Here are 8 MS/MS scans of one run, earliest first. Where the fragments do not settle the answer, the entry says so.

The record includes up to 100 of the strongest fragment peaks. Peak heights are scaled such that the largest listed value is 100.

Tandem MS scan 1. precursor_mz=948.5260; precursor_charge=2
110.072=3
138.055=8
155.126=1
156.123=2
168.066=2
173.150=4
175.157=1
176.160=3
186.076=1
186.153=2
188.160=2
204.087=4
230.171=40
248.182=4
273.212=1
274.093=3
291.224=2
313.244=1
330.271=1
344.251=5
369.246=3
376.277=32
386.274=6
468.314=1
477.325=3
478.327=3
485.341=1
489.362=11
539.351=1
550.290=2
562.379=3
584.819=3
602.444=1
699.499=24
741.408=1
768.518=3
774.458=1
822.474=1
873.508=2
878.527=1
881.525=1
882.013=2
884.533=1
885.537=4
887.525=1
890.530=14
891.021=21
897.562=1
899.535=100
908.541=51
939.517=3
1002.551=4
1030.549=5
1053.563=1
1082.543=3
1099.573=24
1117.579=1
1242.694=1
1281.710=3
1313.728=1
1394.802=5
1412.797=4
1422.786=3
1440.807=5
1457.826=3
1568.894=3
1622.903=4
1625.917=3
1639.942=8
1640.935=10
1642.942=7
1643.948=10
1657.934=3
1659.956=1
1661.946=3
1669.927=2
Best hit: [TMT6plex]-RVAGGSGSES[Phospho]PLLK[TMT6plex], very strong, 99%
Modifications: a TMT 6/10/11-plex tag on the N-terminus, phosphorylation on S10 and a TMT 6/10/11-plex tag on K14
Theoretical neutral mass: 1895.0283 Da
Error: +4.8 ppm
Intensity explained: 53%
Stretches of unproven order: A3-E9
Matched peaks:
ion	m/z
whole tag	230.171
y1	376.277
b1	386.274
b2-NH3	468.314
b2	485.341
y2	489.362
b3-NH3	539.351
b10-H3PO4++	550.290
y3	602.444
y4	699.499
y5-H3PO4	768.518
y6-H3PO4	897.562
prec-H3PO4++	899.535
prec-H2O++	939.517
a9	1002.551
b9	1030.549
b10-H3PO4	1099.573
y11-H3PO4	1242.694
y12-H3PO4	1313.728
y13-H3PO4	1412.797
b13-H3PO4	1422.786

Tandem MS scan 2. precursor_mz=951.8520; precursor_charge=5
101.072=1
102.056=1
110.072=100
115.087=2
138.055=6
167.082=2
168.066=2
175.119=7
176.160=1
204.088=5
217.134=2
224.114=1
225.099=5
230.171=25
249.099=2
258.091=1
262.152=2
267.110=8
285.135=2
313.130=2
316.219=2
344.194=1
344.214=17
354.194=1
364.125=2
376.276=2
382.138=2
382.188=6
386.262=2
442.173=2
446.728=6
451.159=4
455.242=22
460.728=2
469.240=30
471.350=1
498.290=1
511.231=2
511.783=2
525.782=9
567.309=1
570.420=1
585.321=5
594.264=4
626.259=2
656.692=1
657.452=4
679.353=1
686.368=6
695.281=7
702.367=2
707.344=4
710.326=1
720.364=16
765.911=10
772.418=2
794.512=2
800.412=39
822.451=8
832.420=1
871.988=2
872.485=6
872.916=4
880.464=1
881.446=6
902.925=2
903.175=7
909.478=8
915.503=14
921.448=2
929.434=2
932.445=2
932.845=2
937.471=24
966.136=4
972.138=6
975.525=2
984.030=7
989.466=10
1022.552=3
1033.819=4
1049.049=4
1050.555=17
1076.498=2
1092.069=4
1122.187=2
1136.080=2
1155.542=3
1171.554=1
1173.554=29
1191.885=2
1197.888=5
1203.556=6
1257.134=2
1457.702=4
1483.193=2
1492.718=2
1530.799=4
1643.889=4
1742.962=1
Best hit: [TMT6plex]-NPGSTNHIPFHEDS[Phospho]PC[Carbamidomethyl]GSQNSSEHSVIK[TMT6plex]PSPGDSSGNLSR, strong, 90%
Modifications: a TMT 6/10/11-plex tag on the N-terminus, phosphorylation on S14, carbamidomethylation on C16 and a TMT 6/10/11-plex tag on K28
Theoretical neutral mass: 4754.1822 Da
Error: +8.7 ppm
Intensity explained: 74%
Stretches of unproven order: P2-G3, P9-S21, S22-E23, P31-D33, S34-L38
Matched peaks:
ion	m/z
Q immonium	101.072
E immonium	102.056
H immonium	110.072
y1	175.119
internal HS	225.099
whole tag	230.171
internal HE-H2O	249.099
internal PC[Carbamidomethyl]	258.091
y2	262.152
internal HE	267.110
internal FH	285.135
a1	316.219
b1	344.214
internal HED-H2O	364.125
internal HED	382.138
internal PFH	382.188
b7-NH3++	460.728
b7++	469.240
internal IK[TMT6plex]	471.350
b3	498.290
internal PFHE	511.231
b8++	525.782
b4-H2O	567.309
internal VIK[TMT6plex]	570.420
b4	585.321
internal PGSTNH	594.264
internal PFHED	626.259
internal SVIK[TMT6plex]	657.452
b5	686.368
y7	720.364
y13++	765.911
a6	772.418
b6	800.412
y14++	822.451
y15++	871.988
b14-H3PO4++	872.916
a7	909.478
y16++	915.503
b15-H3PO4++	921.448
b7	937.471
y17-NH3++	975.525
y17++	984.030
y10	989.466
b8	1050.555
y11	1076.498
y19++	1092.069
y12-H2O	1155.542
y12	1173.554
y13	1530.799
y14	1643.889
y15	1742.962

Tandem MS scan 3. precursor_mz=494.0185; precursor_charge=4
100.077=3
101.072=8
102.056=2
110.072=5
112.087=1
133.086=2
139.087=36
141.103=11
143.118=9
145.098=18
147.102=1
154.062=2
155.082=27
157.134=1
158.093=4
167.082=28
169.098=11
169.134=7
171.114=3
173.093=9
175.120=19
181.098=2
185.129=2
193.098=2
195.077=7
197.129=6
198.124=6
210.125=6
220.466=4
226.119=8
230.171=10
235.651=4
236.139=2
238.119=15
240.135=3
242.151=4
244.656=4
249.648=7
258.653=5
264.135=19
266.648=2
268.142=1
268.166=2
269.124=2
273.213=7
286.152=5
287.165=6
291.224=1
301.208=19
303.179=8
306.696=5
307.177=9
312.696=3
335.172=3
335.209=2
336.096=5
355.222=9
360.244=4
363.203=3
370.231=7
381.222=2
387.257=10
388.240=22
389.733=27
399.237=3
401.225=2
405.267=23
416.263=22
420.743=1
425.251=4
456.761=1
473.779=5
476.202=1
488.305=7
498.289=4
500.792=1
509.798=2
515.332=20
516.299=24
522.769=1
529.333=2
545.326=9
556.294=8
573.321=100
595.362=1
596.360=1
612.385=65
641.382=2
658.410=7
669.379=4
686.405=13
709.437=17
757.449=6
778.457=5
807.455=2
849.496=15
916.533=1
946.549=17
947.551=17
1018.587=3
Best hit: [TMT6plex]-ASQGLATAPAS[Phospho]PPVLQR, very strong, 99%
Modifications: a TMT 6/10/11-plex tag on the N-terminus and phosphorylation on S11
Theoretical neutral mass: 1972.0346 Da
Error: +5.2 ppm
Intensity explained: 72%
Stretches of unproven order: T7-A8, P9-S11
Matched peaks:
ion	m/z
Q immonium	101.072
R-NH3 immonium	112.087
internal AP-CO	141.103
internal GL-CO	143.118
internal AT-CO	145.098
internal AT-H2O	155.082
internal LA-CO	157.134
y1-NH3	158.093
internal AP	169.098
internal PV-CO	169.134
internal GL	171.114
internal AT	173.093
y1	175.120
internal LA	185.129
internal PV	197.129
whole tag	230.171
internal APA	240.135
internal LQ	242.151
a1	273.213
y2-NH3	286.152
b1	301.208
y2	303.179
y5++	306.696
internal PAS[Phospho]	336.096
y6++	355.222
a2	360.244
b2-H2O	370.231
b2	388.240
y7-H3PO4++	389.733
y3-NH3	399.237
y3	416.263
y8-H3PO4++	425.251
y9-H3PO4++	473.779
a3	488.305
b3-H2O	498.289
y4	515.332
b3	516.299
y9++	522.769
a4	545.326
b4-NH3	556.294
b4	573.321
y5-NH3	595.362
y5	612.385
a5	658.410
b5-NH3	669.379
b5	686.405
y6	709.437
b6	757.449
y7-H3PO4	778.457
y8-H3PO4	849.496
y9-H3PO4	946.549
y9-H3PO4 13C	947.551

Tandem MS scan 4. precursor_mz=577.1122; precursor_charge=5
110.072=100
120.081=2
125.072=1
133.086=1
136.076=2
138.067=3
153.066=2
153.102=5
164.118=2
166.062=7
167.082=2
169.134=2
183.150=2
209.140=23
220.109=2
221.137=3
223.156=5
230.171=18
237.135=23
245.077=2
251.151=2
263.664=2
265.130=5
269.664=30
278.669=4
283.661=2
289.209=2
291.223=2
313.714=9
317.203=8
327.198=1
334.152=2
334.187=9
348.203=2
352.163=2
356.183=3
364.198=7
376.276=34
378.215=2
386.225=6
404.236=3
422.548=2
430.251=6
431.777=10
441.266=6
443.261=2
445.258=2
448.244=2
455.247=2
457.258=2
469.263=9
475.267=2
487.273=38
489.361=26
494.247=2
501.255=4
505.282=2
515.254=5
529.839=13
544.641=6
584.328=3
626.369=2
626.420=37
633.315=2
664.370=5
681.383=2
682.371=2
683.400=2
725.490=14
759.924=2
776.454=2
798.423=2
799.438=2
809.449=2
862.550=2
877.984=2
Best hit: [TMT6plex]-SST[Phospho]PPLHVHVDENTPVHVHIK[TMT6plex], weak, 55%; alternatively [TMT6plex]-SSTPPLHVHVDENT[Phospho]PVHVHIK[TMT6plex], weak, 40%
Positional isomers that this scan does not fully resolve.
Matched peaks for the first candidate:
ion	m/z
H immonium	110.072
internal HV-CO	209.140
internal LH-CO	223.156
whole tag	230.171
internal HV	237.135
internal DE	245.077
internal LH	251.151
a1	289.209
y3++	313.714
b1	317.203
internal PVH	334.187
internal PLH	348.203
internal HVD	352.163
y1	376.276
b2-H2O	386.225
b2	404.236
b9+++	422.548
y5++	431.777
internal PPLH	445.258
b3-H3PO4	487.273
y2	489.361
b7++	515.254
y7++	529.839
b4-H3PO4	584.328
y3	626.420
b9++	633.315
b5-H3PO4	681.383
internal PLHVHV	683.400
y4	725.490
y5	862.550

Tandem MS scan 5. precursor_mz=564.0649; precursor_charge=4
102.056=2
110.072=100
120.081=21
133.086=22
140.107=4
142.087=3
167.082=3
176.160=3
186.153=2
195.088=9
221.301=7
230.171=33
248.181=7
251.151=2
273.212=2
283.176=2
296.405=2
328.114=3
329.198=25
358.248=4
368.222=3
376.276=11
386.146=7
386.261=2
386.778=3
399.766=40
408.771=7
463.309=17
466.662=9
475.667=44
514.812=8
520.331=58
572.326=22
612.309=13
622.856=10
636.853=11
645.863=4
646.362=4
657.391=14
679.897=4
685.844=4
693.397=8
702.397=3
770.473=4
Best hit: [TMT6plex]-QK[TMT6plex]T[Phospho]PDDFLLHGSK[TMT6plex], very strong, 99%
Modifications: a TMT 6/10/11-plex tag on the N-terminus, a TMT 6/10/11-plex tag on K2, phosphorylation on T3 and a TMT 6/10/11-plex tag on K13
Theoretical neutral mass: 2252.2175 Da
Error: +5.8 ppm
Intensity explained: 67%
Stretches of unproven order: Q1-K2, T3-D6
Matched peaks:
ion	m/z
H immonium	110.072
F immonium	120.081
internal HG	195.088
whole tag	230.171
internal LH	251.151
internal PDD	328.114
y4++	329.198
b2++	358.248
y1	376.276
b3-H3PO4++	399.766
y2	463.309
y3	520.331
b6++	612.309
b7-H3PO4++	636.853
y4	657.391
b7++	685.844
b8-H3PO4++	693.397
y5	770.473

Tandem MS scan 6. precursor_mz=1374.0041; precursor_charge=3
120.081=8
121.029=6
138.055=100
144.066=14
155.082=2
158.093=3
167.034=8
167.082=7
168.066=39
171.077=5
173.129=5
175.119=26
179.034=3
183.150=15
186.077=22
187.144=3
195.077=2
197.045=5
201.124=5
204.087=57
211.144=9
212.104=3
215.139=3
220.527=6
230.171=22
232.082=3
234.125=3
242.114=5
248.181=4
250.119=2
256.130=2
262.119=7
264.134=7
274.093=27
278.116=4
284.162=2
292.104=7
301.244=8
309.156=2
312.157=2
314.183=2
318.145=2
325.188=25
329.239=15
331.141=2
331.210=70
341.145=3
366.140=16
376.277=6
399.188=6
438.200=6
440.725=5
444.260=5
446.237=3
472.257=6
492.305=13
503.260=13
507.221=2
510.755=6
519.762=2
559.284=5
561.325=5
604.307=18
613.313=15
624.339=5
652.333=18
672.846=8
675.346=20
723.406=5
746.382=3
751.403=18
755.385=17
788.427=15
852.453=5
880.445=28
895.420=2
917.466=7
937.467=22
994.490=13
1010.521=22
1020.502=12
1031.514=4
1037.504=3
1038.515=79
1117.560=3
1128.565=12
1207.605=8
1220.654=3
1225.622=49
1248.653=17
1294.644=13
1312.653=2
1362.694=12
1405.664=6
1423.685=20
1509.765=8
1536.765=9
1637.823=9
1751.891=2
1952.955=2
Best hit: [TMT6plex]-VYC[Carbamidomethyl]VEGTPINFSTATSLSDLTIES[Phospho]PPNELATGDGVR, very strong, 99%
Modifications: a TMT 6/10/11-plex tag on the N-terminus, carbamidomethylation on C3 and phosphorylation on S24
Theoretical neutral mass: 4118.9598 Da
Error: +7.4 ppm
Intensity explained: 62%
Stretches of unproven order: P8-I9, S12-S24, G34-V35
Matched peaks:
ion	m/z
F immonium	120.081
y1-NH3	158.093
internal SL-CO	173.129
y1	175.119
internal PI-CO	183.150
internal LT-CO	187.144
internal SL	201.124
internal PI	211.144
internal PN	212.104
internal LT	215.139
whole tag	230.171
internal NF-CO	234.125
internal GTP	256.130
internal NF	262.119
a1	301.244
internal PPN	309.156
y3-NH3	314.183
internal PIN	325.188
b1	329.239
y3	331.210
internal PNE	341.145
internal PPNE	438.200
y4	446.237
internal PINF	472.257
b2	492.305
y5	503.260
y6	604.307
y12++	613.313
a3	624.339
b3	652.333
y7	675.346
a4	723.406
b4	751.403
y8	788.427
a5	852.453
b5	880.445
y9	917.466
b6	937.467
a7	1010.521
b7-H2O	1020.502
y10	1031.514
b7	1038.515
b8-H2O	1117.560
y11	1128.565
y12-H2O	1207.605
a9	1220.654
y12	1225.622
b9	1248.653
y13-H3PO4	1294.644
b10	1362.694
y14-H3PO4	1423.685
b11	1509.765
y15-H3PO4	1536.765
y16-H3PO4	1637.823
y19-H3PO4	1952.955

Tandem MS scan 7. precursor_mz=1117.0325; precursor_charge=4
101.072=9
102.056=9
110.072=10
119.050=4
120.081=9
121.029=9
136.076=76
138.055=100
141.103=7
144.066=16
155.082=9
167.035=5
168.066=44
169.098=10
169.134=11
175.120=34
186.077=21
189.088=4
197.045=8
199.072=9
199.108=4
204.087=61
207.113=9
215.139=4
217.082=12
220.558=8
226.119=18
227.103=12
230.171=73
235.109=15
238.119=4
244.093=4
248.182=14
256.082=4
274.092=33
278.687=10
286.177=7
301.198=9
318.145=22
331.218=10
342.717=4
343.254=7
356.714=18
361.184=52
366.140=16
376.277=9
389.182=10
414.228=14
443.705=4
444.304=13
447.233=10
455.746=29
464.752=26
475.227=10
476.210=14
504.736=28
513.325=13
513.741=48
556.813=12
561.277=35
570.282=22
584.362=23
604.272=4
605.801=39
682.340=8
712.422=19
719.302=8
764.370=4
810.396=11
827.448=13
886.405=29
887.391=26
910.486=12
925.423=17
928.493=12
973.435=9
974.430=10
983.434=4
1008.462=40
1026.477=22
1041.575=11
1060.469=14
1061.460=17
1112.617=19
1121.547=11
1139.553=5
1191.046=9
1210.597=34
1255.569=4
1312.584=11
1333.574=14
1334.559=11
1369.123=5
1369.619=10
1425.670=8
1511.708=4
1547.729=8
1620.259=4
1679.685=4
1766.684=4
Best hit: [TMT6plex]-TIS[Phospho]AQDTLAYATALLNEK[TMT6plex]EQSGSSNGSESSPANENGER, strong, 90%
Modifications: a TMT 6/10/11-plex tag on the N-terminus, phosphorylation on S3 and a TMT 6/10/11-plex tag on K18
Theoretical neutral mass: 4464.0971 Da
Error: +0.8 ppm
Intensity explained: 39%
Stretches of unproven order: S3-A4, Y10-N25, G26-E28, P31-N33, G36-E37
Matched peaks:
ion	m/z
Q immonium	101.072
E immonium	102.056
Y immonium	136.076
y1	175.120
whole tag	230.171
y4++	238.119
internal TLA	286.177
b1	331.218
y3	361.184
y8++	443.705
b2	444.304
y4	475.227
b3-H3PO4	513.325
b4-H3PO4	584.362
y5	604.272
b4	682.340
b5-H3PO4	712.422
b5	810.396
b6-H3PO4	827.448
y8	886.405
b6	925.423
b7-H3PO4	928.493
y9	973.435
y9 13C	974.430
b7-H2O	1008.462
b7	1026.477
b8-H3PO4	1041.575
y10	1060.469
b9-H3PO4	1112.617
b8-H2O	1121.547
b8	1139.553
b9	1210.597
y13	1333.574

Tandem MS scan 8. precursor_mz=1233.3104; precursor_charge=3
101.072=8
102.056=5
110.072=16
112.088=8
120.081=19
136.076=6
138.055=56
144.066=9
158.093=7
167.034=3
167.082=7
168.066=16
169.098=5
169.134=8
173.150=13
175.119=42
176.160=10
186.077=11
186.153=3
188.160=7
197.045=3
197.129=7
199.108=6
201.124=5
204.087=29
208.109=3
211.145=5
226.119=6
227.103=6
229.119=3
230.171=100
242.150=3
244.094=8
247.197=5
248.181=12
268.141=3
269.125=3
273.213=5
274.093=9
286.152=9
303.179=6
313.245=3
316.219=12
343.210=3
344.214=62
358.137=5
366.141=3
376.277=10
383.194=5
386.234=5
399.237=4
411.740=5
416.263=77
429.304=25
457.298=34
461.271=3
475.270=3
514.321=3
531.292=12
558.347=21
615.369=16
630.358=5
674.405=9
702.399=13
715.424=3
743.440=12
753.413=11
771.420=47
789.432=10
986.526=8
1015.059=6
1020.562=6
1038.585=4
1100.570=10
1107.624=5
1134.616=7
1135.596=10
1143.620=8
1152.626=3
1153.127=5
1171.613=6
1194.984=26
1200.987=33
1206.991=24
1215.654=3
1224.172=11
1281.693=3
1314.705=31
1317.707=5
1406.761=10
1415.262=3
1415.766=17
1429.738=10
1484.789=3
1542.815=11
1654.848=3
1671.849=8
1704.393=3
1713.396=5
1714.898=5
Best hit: [TMT6plex]-NITGSS[Phospho]PVADFSAIK[TMT6plex]ELDTLNNEIVDLQR, very strong, 98%
Modifications: a TMT 6/10/11-plex tag on the N-terminus, phosphorylation on S6 and a TMT 6/10/11-plex tag on K15
Theoretical neutral mass: 3696.9017 Da
Error: +2.1 ppm
Intensity explained: 60%
Stretches of unproven order: P7-A9, F11-I14, T19-L20, N22-E23
Matched peaks:
ion	m/z
Q immonium	101.072
E immonium	102.056
R-NH3 immonium	112.088
F immonium	120.081
y1-NH3	158.093
internal PV-CO	169.134
y1	175.119
internal PV	197.129
internal LD-CO	201.124
internal LD	229.119
whole tag	230.171
internal LQ	242.150
internal NE	244.094
y2-NH3	286.152
y2	303.179
a1	316.219
b1	344.214
internal NNE	358.137
internal PVAD	383.194
y3-NH3	399.237
y3	416.263
a2	429.304
b2	457.298
y4	531.292
b3	558.347
b4	615.369
y5	630.358
a5	674.405
b5	702.399
internal K[TMT6plex]ELD	715.424
y6	743.440
b6-H3PO4	771.420
y8	986.526
y15++	1015.059
b9-H3PO4	1038.585
y9	1100.570
b18-H3PO4++	1143.620
y19-NH3++	1215.654
y19++	1224.172
y20++	1281.693
y11	1314.705
y23-NH3++	1406.761
y23++	1415.262
y12	1429.738
y13	1542.815
y14-NH3	1654.848
y14	1671.849

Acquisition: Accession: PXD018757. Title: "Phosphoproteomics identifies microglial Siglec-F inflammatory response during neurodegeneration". In terms of species, the sample is from Mus musculus. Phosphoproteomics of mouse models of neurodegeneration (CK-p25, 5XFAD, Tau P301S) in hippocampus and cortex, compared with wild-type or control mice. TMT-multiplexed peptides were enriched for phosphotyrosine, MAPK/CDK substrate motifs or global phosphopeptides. Experimental condition: method: TMT labelled, phosphopeptide enrichment, LC-MS/MS. Enzymatic digestion was performed using trypsin. Fragmentation: HCD.